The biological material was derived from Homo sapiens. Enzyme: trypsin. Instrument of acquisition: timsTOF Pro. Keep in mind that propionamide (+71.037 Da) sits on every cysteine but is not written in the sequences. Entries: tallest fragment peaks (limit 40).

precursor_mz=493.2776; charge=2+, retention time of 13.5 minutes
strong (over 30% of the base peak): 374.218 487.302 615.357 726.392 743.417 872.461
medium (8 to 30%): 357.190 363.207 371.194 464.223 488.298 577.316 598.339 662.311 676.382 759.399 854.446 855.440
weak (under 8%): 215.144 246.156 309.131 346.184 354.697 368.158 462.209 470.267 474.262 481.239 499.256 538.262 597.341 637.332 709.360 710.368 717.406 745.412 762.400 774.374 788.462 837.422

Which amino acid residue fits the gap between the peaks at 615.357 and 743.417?
gap=128.060; residue=glutamine (Q); residue mass=128.059

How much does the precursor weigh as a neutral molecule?
The neutral mass is 984.541 Da, from (m/z − 1.00728) × 2.

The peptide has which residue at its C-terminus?
Arginine (R).

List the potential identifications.
1. LEQQIQAR | 0.99

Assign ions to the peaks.
y2 at 246.156, y3-NH3 at 357.190, b3 at 371.194, y3 at 374.218, y4-NH3 at 470.267, b4-H2O at 481.239, y4 at 487.302, b4 at 499.256, y5-NH3 at 598.339, y5 at 615.357, y6-NH3 at 726.392, y6 at 743.417, y7-H2O at 854.446, y7-NH3 at 855.440, y7 at 872.461

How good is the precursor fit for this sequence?
Error in ppm: +5.5 (calculated m/z 493.2749).

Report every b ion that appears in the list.
b3 and b4.

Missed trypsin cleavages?
Missed cleavages: none.